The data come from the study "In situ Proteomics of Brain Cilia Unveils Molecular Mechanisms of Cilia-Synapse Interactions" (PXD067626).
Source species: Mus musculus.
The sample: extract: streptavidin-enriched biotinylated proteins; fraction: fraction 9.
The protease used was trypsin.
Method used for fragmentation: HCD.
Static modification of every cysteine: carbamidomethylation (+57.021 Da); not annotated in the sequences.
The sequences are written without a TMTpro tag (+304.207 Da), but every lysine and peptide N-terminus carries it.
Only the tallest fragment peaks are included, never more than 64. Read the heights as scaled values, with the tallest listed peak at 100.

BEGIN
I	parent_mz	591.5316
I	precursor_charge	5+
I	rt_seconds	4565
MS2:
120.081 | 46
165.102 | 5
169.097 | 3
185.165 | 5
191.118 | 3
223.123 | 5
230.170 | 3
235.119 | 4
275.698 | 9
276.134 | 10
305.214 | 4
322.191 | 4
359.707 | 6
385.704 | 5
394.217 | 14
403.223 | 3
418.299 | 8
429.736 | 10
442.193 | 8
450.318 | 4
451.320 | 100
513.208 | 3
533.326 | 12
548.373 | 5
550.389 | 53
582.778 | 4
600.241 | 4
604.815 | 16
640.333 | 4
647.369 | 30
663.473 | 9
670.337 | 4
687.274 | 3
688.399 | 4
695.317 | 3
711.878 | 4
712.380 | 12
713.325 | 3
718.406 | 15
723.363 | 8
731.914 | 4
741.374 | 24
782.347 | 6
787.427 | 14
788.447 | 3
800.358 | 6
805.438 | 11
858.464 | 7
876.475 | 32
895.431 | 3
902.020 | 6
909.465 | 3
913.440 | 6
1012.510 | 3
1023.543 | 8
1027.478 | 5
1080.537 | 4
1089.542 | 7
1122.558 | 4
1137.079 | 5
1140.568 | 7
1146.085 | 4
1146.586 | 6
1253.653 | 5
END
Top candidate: LDNASAFQGAVISPHYDSLLVK [99%]
Chemical formula: C122[13C]14H215N29[15N]4O39 | Monoisotopic mass: 2952.6206 Da | Explained intensity: 66% | Bonds covered: 14 of 21 | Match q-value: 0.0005 | Neutral mass: 2952.622 Da | Residues whose order the peaks leave open: G9-I12, P14-S18
Marked peaks: F immonium 120.081, internal-PH 235.119, y2++ 275.698, internal-FQ 276.134, cleaved tag 305.214, b1+ 418.299, y1+ 451.320, internal-PHYD 513.208, b2+ 533.326, y2+ 550.389, internal-PHYDS 600.241, b3+ 647.369, y3+ 663.473, y9++ 688.399, internal-PHYDSL 713.325, b4+ 718.406, y10++ 731.914, b5-H2O+ 787.427, b5+ 805.438, b6-H2O+ 858.464, b6+ 876.475, y14++ 902.020, b7+ 1023.543, b18-H2O++ 1080.537, b18++ 1089.542, b19-H2O++ 1137.079, b19++ 1146.085, b19++ 13C 1146.586